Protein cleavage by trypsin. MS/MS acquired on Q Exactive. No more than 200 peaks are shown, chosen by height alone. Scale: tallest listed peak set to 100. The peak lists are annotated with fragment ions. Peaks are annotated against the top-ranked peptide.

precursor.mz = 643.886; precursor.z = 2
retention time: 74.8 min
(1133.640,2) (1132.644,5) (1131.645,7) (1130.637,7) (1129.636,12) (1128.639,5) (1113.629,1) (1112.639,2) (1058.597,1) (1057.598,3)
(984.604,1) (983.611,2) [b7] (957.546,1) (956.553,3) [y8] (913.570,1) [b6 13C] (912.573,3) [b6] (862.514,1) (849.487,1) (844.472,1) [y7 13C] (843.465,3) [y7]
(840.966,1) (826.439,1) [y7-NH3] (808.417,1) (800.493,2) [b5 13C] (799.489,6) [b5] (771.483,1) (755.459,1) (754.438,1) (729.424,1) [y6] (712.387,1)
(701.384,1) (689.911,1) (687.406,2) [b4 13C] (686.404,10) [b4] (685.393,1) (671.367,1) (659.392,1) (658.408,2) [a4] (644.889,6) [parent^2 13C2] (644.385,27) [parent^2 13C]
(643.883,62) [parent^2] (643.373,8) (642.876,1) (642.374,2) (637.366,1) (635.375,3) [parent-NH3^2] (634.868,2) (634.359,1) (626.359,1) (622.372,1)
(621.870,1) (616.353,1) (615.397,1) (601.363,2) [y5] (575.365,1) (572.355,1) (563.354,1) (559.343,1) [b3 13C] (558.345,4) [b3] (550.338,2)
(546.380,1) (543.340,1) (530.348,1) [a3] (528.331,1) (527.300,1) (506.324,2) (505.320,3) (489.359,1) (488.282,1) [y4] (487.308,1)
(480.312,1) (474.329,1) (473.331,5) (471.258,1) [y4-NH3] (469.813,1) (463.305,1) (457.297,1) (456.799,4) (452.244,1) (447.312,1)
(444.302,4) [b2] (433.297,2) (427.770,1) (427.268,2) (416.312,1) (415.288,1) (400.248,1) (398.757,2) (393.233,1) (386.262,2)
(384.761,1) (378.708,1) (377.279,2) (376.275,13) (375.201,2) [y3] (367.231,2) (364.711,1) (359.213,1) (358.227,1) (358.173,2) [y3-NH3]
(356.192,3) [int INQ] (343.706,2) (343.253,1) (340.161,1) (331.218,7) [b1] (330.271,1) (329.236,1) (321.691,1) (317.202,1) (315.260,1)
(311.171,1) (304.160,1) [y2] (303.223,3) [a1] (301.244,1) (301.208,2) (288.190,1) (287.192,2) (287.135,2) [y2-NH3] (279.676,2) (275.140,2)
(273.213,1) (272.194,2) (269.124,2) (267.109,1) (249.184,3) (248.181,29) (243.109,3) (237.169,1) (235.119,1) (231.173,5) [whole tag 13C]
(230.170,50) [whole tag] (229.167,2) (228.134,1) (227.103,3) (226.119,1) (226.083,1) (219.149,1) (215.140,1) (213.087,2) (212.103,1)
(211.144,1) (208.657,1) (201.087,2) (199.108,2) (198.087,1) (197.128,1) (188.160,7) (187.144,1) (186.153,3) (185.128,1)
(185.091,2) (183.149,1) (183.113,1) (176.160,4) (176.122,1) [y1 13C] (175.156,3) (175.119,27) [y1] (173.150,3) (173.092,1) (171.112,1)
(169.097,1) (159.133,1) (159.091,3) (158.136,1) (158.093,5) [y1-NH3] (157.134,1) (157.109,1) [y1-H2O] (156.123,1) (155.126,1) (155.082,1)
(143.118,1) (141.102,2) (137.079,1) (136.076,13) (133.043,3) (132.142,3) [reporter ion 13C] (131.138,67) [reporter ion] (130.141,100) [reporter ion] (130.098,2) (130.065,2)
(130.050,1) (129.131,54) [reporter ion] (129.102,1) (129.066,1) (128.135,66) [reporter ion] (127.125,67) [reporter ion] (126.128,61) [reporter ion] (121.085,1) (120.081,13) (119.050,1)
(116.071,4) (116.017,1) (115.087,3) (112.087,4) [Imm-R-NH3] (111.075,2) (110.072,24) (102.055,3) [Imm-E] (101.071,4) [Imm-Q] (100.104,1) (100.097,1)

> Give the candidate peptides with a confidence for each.
[TMT6plex]-TINQLLAER (near certain, 99%)

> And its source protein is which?
Inter-alpha-trypsin inhibitor heavy chain 2 (ITIH2, A0AAA9RW75), residues 661 to 669.

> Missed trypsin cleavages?
None.

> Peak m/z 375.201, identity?
Peak m/z 375.201 -> y3: the last 3 residues (AER), charge 1+.

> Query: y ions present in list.
y1, y2, y3, y4, y5, y6, y7 and y8.